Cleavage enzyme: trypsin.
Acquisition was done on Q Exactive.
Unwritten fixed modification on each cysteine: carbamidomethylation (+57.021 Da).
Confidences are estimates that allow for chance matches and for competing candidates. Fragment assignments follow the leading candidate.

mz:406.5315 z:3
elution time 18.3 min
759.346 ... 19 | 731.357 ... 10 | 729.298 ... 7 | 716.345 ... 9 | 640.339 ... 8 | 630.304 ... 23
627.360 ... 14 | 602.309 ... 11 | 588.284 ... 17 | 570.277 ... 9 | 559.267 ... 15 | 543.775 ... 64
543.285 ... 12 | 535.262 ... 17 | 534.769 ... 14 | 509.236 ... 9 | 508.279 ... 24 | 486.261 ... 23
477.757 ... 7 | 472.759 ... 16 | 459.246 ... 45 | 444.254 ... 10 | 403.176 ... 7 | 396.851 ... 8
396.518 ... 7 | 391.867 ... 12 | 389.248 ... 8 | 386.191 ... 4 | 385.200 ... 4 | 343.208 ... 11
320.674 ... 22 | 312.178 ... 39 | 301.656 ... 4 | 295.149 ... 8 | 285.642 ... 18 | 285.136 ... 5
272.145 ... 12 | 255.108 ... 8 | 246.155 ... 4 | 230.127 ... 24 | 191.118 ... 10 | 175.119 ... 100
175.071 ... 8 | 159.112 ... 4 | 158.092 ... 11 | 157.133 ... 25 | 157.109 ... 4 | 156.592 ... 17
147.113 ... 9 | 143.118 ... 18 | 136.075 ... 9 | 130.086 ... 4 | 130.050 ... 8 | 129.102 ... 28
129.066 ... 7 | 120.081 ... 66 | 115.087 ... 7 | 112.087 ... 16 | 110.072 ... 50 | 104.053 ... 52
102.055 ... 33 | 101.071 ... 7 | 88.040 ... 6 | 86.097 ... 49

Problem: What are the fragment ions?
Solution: 175.119 y1 +R, 312.178 y2 +H, 156.592 y2++, 459.246 y3 +F, 230.127 y3++, 588.284 y4 +E, 716.345 y6 +GA, 486.261 y8++ +RV, 543.775 y9++ +D, 403.176 b3 +MDR, 559.267 b5 +VG, 630.304 b6 +A, 759.346 b7 +E, 157.109 y1-H2O, 158.092 y1-NH3, 295.149 y2-NH3, 570.277 y4-H2O, 285.642 y4-H2O++, 534.769 y9-H2O++, 535.262 y9-NH3++, 602.309 a6, 101.071 internal GA-CO, 129.066 internal GA, 285.136 internal FH, 88.040 imm D, 102.055 imm E, 104.053 imm M, 110.072 imm H, 112.087 imm R-NH3, 120.081 imm F

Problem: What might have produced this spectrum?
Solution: MDRVGAEFHR, 0.99